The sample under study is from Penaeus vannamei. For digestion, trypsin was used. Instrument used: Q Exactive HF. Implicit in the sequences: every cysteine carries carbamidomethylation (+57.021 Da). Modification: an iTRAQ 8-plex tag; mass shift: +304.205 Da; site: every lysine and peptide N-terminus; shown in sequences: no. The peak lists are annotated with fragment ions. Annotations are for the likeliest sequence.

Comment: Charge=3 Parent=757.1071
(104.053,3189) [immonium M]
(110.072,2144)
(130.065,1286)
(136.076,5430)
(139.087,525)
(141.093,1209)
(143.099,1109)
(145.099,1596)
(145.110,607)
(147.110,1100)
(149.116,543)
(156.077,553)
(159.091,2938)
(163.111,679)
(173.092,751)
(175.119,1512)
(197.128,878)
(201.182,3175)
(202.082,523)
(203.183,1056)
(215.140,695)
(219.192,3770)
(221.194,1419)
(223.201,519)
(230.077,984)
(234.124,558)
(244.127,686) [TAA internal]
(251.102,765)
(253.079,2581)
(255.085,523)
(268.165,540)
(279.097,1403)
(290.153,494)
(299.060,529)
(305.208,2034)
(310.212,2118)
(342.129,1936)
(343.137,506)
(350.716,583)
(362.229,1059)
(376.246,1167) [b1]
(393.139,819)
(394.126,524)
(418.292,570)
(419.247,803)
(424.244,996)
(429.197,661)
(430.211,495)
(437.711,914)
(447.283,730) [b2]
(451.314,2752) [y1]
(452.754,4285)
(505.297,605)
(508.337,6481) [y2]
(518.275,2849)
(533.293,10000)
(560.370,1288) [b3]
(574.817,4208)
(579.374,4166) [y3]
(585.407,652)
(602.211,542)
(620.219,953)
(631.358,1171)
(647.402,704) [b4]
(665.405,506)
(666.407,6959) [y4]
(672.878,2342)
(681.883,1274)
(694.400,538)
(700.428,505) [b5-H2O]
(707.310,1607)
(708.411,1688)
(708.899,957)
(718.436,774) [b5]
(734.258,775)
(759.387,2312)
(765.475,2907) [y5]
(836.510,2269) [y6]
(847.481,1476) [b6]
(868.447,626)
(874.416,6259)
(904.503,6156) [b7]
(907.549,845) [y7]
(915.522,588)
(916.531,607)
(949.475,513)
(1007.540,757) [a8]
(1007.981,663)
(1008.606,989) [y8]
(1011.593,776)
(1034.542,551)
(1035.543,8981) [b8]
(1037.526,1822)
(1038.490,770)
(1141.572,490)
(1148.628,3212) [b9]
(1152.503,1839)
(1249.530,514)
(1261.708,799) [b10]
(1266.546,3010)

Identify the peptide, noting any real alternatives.
1) AALSAEGMILTAAVSAGK (high)

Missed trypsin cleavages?
None present.